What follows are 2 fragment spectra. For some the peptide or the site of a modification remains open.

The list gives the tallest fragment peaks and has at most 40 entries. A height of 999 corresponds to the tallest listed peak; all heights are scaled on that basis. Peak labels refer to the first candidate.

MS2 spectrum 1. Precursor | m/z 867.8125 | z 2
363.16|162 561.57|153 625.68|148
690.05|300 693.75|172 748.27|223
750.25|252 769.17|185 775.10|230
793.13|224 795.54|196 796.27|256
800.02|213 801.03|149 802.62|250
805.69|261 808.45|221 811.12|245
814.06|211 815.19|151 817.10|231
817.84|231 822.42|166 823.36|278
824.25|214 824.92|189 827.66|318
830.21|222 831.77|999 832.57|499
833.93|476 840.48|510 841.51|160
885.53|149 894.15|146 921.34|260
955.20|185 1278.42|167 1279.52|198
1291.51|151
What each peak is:
mz,ion
363.16,y3 +SEK
833.93,y6 +Y[+79.9663]DI
921.34,y7 +S
1278.42,y10 +GGY[+79.9663]
814.06,b7
817.10,y6-NH3 or y13^2+
Proposed peptides: {"TPEEGGY[+79.9663]SY[+79.9663]DISEK": 0.70, "TPEEGGY[+79.9663]S[+79.9663]YDISEK": 0.10, "TPEEGGY[+79.9663]SYDIS[+79.9663]EK": 0.05, "something unlisted": 0.15}

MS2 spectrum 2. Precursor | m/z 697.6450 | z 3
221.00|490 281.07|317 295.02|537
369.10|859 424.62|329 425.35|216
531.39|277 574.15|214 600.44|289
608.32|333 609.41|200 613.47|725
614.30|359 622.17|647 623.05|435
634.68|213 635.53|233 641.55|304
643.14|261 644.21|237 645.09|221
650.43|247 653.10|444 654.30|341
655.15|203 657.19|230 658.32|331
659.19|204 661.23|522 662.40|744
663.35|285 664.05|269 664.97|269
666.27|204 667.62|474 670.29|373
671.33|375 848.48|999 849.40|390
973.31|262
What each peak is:
mz,ion
848.48,y7
658.32,b6
622.17,b10^2+
531.39,y4 or y9^2+
973.31,b16^2+ or y16-NH3^2+
849.40,y7 isotope
Proposed peptides: {"EDSARVY[+79.9663]ENVGLM[+15.9949]QQQK": 0.75, "EDS[+79.9663]ARVYENVGLM[+15.9949]QQQK": 0.15}

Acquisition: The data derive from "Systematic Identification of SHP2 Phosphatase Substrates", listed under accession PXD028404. Material from Homo sapiens was analysed. EGF-stimulated HEK293 cells; tryptic digestion; phosphopeptides enriched by PolyMAC after immunoprecipitation, or by PT66 pY antibody plus PolyMAC for global analysis; LC-MS/MS on LTQ Orbitrap Velos; Proteome Discoverer 2.2. Protease for the digest: trypsin. Spectra were acquired by CID fragmentation; the instrument was LTQ Orbitrap Velos. Expect fragment mass errors of up to 0.5 m/z.